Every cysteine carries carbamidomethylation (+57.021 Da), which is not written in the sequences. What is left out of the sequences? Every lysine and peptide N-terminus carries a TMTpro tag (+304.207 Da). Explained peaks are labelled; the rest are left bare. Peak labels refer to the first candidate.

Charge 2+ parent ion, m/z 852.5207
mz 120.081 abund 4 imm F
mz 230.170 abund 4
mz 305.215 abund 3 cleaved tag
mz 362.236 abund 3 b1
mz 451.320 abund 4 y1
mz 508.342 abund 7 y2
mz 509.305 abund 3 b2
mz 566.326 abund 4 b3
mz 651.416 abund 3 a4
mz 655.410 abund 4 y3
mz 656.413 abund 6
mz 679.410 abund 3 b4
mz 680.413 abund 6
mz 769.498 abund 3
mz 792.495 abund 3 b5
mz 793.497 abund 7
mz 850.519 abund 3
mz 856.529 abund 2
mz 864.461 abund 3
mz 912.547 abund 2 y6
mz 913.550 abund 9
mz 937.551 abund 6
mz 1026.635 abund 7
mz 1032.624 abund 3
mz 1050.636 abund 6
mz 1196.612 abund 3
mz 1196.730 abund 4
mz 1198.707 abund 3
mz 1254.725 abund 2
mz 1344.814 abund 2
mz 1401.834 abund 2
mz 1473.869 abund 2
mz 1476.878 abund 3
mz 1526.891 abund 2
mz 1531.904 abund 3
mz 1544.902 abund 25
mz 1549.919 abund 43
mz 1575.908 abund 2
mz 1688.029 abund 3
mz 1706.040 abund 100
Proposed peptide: GFGLLGSIFGK [90%]
Bonds covered: 8 of 10; Protein: Vitamin K epoxide reductase complex subunit 1-like protein 1 (Vkorc1l1, Q6TEK3); Location: 69-79; Observed mass: 1703.027 Da; Residues whose order the peaks leave open: G6-I8

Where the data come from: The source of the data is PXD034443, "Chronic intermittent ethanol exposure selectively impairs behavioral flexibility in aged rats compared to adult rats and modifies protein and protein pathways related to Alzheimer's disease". Sample: Rattus norvegicus. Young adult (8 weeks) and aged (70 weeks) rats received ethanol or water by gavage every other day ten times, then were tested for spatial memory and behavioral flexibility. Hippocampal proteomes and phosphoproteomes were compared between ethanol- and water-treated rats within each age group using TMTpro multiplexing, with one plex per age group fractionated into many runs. Experimental condition: material: hippocampus; time: young adult (8 weeks old at start); tmt mix: ethanol gavage and water gavage rats; fraction: 10. The proteins had been digested by trypsin. Data acquired on Q Exactive HF.